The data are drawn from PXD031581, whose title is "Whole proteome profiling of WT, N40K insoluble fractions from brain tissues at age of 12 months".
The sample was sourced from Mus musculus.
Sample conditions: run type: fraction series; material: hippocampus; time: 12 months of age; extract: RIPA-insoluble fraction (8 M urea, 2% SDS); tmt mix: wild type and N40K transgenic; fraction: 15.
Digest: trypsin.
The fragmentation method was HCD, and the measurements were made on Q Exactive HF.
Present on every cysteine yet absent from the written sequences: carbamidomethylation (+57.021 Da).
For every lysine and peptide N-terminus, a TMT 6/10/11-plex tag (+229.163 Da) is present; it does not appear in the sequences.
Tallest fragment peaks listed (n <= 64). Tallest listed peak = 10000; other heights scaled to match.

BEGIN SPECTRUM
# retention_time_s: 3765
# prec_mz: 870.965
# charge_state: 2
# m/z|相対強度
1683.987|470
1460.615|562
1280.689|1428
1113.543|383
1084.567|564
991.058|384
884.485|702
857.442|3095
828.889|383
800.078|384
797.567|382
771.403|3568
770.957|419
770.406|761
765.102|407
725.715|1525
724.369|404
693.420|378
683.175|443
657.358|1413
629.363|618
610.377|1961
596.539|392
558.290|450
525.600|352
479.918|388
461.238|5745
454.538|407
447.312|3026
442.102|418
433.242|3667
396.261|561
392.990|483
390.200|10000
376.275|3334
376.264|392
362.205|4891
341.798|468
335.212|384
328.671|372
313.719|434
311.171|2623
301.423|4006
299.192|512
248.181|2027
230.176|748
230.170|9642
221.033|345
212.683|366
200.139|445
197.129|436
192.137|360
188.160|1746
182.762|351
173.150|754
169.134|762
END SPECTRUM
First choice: CAPVNISCYAK [99%]
Modifications: only the fixed ones; Elemental formula: C70[13C]8H127N17[15N]2O21S2; Theoretical neutral mass: 1739.9104 Da; Matched intensity: 72%; Bond coverage: 10 of 10; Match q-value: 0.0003; Protein's organism: Mus musculus; Measured neutral mass: 1739.915 Da; Residues the ladder does not order: none
Assigned peaks: internal PV-CO 169.134, internal PV 197.129, intact tag 230.170, internal PVN 311.171, a1 362.205, y1 376.275, b1 390.200, a2 433.242, y2 447.312, b2 461.238, b3 558.290, y3 610.377, a4 629.363, b4 657.358, y4 770.406, b5 771.403, y5 857.442, b6 884.485, y7 1084.567, b8-H2O 1113.543, y9 1280.689